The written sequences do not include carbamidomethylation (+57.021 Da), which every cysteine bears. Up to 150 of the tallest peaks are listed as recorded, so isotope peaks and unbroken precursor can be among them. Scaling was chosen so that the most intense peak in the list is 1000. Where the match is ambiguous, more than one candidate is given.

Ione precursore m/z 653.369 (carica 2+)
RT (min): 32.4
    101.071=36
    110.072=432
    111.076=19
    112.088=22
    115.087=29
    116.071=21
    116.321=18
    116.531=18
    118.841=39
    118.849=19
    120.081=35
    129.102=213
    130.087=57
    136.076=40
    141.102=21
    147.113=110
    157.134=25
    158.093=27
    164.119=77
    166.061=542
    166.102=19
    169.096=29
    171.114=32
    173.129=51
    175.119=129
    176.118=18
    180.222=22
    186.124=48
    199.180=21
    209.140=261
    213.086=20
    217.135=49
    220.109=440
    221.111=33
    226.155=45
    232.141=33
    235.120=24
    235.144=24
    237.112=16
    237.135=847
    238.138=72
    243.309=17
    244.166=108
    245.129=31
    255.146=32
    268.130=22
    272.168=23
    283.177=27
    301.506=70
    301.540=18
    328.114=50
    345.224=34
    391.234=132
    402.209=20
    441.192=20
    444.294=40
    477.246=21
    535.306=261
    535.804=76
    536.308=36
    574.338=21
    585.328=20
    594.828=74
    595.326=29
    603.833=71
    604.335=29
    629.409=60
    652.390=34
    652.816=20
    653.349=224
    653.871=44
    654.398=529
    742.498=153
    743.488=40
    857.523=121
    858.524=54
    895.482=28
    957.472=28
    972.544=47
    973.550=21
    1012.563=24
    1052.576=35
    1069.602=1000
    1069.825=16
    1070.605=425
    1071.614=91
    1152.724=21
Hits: {"VHPDDLGKVIGR": "almost certain, 99%"}
Modifications: none
Molecular formula: C57H96N18O17
Calculated mass: 1304.7201 Da
Matched intensity: 56%
Backbone bonds with an ion: 10 of 11
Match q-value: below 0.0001
Protein: RNA-binding protein KhpA (khpA, A0ABY6IER5)
Protein positions: 37-48
Observed mass: 1304.723 Da
Order taken from the database: G7-K8
Assigned peaks:
175.119 → y1 +R
232.141 → y2 +G
345.224 → y3 +I
444.294 → y4 +V
629.409 → y6 +GK
742.498 → y7 +L
857.523 → y8 +D
972.544 → y9 +D
1069.602 → y10 +P
535.306 → y10++
603.833 → y11++ +H
237.135 → b2 +VH
158.093 → y1-NH3
1052.576 → y10-NH3
594.828 → y11-H2O++
209.140 → a2
171.114 → internal LG
186.124 → internal GK
213.086 → internal PD
235.120 → internal HP
328.114 → internal PDD
110.072 → imm H
112.088 → imm R-NH3
111.076 → imm H isotope
238.138 → b2 isotope
535.804 → y10++ isotope
536.308 → y10++ 2nd isotope
595.326 → y11-H2O++ isotope
604.335 → y11++ isotope
858.524 → y8 isotope
973.550 → y9 isotope
1070.605 → y10 isotope
1071.614 → y10 2nd isotope

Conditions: The material is from Streptomyces peucetius subsp. caesius. Protease: trypsin. Peptides were fragmented with HCD and the spectra were recorded on Q Exactive HF.